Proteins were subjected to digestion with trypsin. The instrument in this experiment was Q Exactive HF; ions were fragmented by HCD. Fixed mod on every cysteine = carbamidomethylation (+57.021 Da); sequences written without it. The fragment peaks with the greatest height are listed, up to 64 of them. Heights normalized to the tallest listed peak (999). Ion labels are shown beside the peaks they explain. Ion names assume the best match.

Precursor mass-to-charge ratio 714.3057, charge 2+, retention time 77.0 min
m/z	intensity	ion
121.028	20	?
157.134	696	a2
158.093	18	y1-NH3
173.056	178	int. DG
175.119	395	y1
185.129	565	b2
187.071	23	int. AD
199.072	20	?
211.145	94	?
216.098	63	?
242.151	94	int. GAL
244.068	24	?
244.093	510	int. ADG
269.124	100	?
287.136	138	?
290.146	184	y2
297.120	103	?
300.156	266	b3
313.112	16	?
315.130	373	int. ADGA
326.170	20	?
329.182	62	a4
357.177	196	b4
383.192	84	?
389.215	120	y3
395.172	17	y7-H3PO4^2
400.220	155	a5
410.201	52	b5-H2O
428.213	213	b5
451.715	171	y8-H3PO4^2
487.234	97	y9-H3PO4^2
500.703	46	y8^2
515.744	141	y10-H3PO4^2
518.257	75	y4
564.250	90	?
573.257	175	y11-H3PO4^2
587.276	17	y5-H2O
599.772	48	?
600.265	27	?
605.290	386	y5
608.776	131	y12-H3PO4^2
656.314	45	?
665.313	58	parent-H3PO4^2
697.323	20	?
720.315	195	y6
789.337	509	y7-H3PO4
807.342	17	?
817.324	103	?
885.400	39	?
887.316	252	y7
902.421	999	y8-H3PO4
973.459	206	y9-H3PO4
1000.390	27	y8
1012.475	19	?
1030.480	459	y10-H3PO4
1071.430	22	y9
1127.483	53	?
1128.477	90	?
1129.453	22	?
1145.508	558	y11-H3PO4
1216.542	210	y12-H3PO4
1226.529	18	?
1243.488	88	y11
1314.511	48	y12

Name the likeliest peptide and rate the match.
{"IADGALS[+79.9663]DSEVDR": 0.99}